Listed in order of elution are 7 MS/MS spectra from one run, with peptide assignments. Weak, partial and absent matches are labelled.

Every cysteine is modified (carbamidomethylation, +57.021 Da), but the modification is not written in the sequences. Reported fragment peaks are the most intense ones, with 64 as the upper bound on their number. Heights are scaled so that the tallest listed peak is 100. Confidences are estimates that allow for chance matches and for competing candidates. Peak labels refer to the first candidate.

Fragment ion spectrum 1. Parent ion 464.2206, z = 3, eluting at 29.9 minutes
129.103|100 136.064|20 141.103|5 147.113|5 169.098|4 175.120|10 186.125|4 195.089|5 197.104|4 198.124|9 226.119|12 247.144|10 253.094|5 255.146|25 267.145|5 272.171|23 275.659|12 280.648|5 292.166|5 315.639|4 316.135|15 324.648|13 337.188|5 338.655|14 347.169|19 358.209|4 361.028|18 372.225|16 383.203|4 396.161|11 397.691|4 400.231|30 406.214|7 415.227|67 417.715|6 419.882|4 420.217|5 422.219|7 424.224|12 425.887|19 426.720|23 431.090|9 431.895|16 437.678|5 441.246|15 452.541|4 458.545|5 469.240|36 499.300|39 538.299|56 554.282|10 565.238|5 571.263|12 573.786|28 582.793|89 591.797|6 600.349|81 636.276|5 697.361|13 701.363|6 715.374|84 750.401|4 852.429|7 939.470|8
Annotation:
* 169.098 = b2-17
* 175.120 = y1
* 186.125 = b2
* 198.124 = int(QP-28)
* 226.119 = int(QP)
* 253.094 = int(HD)
* 255.146 = b3-98
* 272.171 = y2
* 292.166 = y5-17(2+)
* 347.169 = b7-98(2+)
* 383.203 = y3-17
* 396.161 = b7(2+)
* 397.691 = b8-98(2+)
* 400.231 = y3
* 417.715 = y7-18(2+)
* 426.720 = y7(2+)
* 437.678 = b8-18(2+)
* 441.246 = b5-98
* 458.545 = precursor-17(3+)
* 499.300 = y4
* 554.282 = y10-98(2+)
* 582.793 = y11-98(2+)
* 600.349 = y5
* 697.361 = y6-18
* 715.374 = y6
* 852.429 = y7
* 939.470 = y8
Interpretation: KGS[+79.9663]VSHDTVQPR
P(correct): 0.80
Runners-up: KGSVS[+79.9663]HDTVQPR 0.20
Organism: Homo sapiens

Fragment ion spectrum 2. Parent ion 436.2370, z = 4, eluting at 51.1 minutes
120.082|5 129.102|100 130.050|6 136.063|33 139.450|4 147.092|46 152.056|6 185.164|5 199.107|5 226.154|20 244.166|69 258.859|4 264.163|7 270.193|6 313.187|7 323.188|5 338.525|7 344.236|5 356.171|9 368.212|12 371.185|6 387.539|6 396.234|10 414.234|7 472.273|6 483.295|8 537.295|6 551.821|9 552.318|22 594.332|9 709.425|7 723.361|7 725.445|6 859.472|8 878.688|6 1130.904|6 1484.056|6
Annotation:
* 129.102 = y1-18
* 199.107 = b4-17(2+)
* 226.154 = y2-18
* 244.166 = y2
* 264.163 = y5(2+)
* 313.187 = int(PSK)
* 414.234 = b4
* 551.821 = y11-98(2+)
* 709.425 = y7-98
Interpretation: KTPSKPPAQLS[+79.9663]PSVPK
P(correct): 0.85
Runners-up: something else 0.15
Modifications: phosphorylation on S11 | Calculated monoisotopic mass: 1740.9175 Da | Bond coverage: 3 of 15 | Organism: Homo sapiens

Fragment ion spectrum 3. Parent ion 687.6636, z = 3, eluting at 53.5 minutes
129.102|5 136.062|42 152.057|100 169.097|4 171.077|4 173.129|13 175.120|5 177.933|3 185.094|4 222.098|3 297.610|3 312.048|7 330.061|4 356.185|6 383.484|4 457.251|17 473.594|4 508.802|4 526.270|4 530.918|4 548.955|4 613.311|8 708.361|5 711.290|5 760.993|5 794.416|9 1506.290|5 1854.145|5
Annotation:
* 175.120 = y1
* 457.251 = y4
* 526.270 = y5-98
* 613.311 = y6-98
* 711.290 = y6
* 794.416 = b8
Interpretation: RPPGPTTSPASTSLSS[+79.9663]PGQR
P(correct): 0.85
Runners-up: something else 0.15
Modifications: phosphorylation on S16 | Calculated monoisotopic mass: 2059.9688 Da | Bond coverage: 4 of 19 | Organism: Homo sapiens

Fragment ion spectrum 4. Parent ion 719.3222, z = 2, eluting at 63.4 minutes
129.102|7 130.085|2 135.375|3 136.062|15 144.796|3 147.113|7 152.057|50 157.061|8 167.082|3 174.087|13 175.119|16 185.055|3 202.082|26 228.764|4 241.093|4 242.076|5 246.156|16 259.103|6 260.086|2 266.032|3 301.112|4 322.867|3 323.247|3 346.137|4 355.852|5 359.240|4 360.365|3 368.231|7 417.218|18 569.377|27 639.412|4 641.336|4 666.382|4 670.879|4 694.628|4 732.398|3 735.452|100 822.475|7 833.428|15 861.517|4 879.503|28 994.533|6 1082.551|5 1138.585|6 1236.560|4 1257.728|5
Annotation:
* 174.087 = a2
* 175.119 = y1
* 185.055 = b2-17
* 202.082 = b2
* 241.093 = b3-18
* 242.076 = b3-17
* 246.156 = y2
* 259.103 = b3
* 260.086 = int(GSD)
* 346.137 = b4
* 359.240 = y3
* 368.231 = y7-98(2+)
* 417.218 = y7(2+)
* 569.377 = y5
* 735.452 = y7-98
* 833.428 = y7
* 879.503 = y9-98
* 994.533 = y10-98
* 1138.585 = y12-98
* 1236.560 = y12
Interpretation: NSGSDGSPS[+79.9663]PLLAR
P(correct): 0.99
Modifications: phosphorylation on S9 | Calculated monoisotopic mass: 1436.6297 Da | Bond coverage: 8 of 13 | Organism: Homo sapiens

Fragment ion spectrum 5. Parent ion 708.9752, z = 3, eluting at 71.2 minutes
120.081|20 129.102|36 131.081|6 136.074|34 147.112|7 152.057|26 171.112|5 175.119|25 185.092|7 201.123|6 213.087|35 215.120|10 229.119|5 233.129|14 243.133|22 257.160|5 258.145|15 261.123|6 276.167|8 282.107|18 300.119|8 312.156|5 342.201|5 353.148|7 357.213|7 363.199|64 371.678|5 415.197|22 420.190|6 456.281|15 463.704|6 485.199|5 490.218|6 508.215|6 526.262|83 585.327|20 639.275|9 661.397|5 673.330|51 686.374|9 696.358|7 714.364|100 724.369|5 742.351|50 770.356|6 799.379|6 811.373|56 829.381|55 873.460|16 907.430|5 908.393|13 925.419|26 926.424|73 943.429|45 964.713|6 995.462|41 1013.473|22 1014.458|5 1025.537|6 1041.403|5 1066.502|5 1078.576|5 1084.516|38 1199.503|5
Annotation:
* 120.081 = imm(F)
* 136.074 = imm(Y)
* 175.119 = y1
* 185.092 = int(PD-28)
* 201.123 = int(LD-28)
* 213.087 = int(PD)
* 229.119 = int(LD)
* 276.167 = y2
* 282.107 = int(PDS-18)
* 300.119 = int(PDS)
* 357.213 = b3
* 363.199 = y3
* 371.678 = y6-98(2+)
* 415.197 = y7-98(2+)
* 456.281 = b4
* 485.199 = int(PDSAN)
* 526.262 = y4
* 585.327 = b5
* 673.330 = y5
* 686.374 = a6
* 696.358 = b6-18
* 714.364 = b6
* 742.351 = y6-98
* 829.381 = y7-98
* 943.429 = y8-98
* 995.462 = b9-18
* 1013.473 = b9
* 1014.458 = y9-98
* 1041.403 = y8
* 1066.502 = b10-18
* 1084.516 = b10
Interpretation: KLDVEEPDSANSS[+79.9663]FYSTR
P(correct): 0.98
Modifications: phosphorylation on S13 | Calculated monoisotopic mass: 2123.9049 Da | Bond coverage: 11 of 17 | Organism: Homo sapiens

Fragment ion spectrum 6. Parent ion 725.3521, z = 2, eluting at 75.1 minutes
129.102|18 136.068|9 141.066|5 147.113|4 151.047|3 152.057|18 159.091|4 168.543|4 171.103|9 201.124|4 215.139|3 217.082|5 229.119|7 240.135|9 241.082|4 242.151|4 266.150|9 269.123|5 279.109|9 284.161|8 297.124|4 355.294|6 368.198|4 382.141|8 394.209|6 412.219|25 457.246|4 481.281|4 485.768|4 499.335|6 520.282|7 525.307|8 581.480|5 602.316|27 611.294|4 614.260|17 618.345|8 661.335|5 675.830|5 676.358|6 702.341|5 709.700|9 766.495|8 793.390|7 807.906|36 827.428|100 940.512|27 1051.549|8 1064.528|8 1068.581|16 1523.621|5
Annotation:
* 129.102 = y1-18
* 147.113 = y1
* 215.139 = int(TL)
* 242.151 = int(LQ)
* 284.161 = b3-98
* 382.141 = b3
* 412.219 = b4-98
* 525.307 = b5-98
* 602.316 = y6
* 827.428 = y8
* 940.512 = y9
* 1051.549 = y10-17
* 1068.581 = y10
Interpretation: S[+79.9663]TLQLPQPEGATK
P(correct): 0.70
Runners-up: ST[+79.9663]LQLPQPEGATK 0.15
Organism: Homo sapiens

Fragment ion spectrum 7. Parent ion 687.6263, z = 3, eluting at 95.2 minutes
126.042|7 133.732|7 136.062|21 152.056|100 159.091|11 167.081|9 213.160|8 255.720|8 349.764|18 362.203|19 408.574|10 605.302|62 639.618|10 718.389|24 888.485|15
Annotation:
* 159.091 = imm(W)
* 362.203 = y3
* 605.302 = y5
* 718.389 = y6
* 888.485 = y8
Interpretation: DTQS[+79.9663]PSTCSEGLLGWSQK
P(correct): 0.35
Runners-up: DTQSPS[+79.9663]TCSEGLLGWSQK 0.10; DTQSPSTCS[+79.9663]EGLLGWSQK 0.05; something else 0.50

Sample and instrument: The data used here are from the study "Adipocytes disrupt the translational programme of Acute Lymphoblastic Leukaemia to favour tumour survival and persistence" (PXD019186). Species sampled: Homo sapiens. The proteins were cleaved with trypsin. The measurements were made on Q Exactive.